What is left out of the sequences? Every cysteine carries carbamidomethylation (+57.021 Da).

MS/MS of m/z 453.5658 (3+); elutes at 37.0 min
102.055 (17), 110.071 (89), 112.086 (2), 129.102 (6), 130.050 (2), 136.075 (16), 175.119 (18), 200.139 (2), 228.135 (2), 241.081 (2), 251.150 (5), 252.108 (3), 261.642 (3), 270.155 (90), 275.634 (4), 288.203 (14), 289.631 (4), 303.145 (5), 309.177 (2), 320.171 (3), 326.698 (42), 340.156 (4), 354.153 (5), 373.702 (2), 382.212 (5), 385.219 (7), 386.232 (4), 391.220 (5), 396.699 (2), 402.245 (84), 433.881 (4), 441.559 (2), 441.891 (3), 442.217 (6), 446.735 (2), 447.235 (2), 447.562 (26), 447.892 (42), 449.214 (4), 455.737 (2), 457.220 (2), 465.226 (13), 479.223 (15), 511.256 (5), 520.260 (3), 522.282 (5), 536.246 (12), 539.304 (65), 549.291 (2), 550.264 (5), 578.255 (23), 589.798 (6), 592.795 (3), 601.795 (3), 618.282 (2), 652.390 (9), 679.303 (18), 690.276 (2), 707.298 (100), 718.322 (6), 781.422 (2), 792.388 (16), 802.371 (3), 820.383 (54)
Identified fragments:
y1	175.119
y2	288.203
y3	402.245
y4	539.304
y4^2	270.155
y5	652.390
y5^2	326.698
y6^2	391.220
y7^2	455.737
y8^2	520.260
b2	320.171
b3	449.214
b4	578.255
b4^2	289.631
b5	707.298
b5^2	354.153
b6	820.383
b7^2	479.223
b8^2	536.246
y3-NH3	385.219
y4-NH3	522.282
y4-NH3^2	261.642
y6-H2O^2	382.212
y7-H2O^2	446.735
y8-H2O^2	511.256
y9-NH3^2	589.798
b2-NH3	303.145
b5-NH3	690.276
b6-H2O	802.371
a4	550.264
a5	679.303
a6	792.388
parent-H2O^3	447.562
parent-NH3^3	447.892
int NL-CO	200.139
int NL	228.135
int LH	251.150
int HN	252.108
E immonium	102.055
H immonium	110.071
R-NH3 immonium	112.086
Y immonium	136.075
y7-H2O^2 M+1	447.235
Ranked matches:
* YREEELHNLR, 99%
Modifications: none | Explained intensity: 91% | Backbone bonds with an ion: 8 of 9

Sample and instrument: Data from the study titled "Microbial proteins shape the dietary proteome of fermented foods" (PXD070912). Experimental condition: material: tempeh; extract: SDS lysate, S-Trap tryptic peptides. The proteins underwent trypsin digestion. MS2 spectra: HCD, acquired on Orbitrap Exploris 480.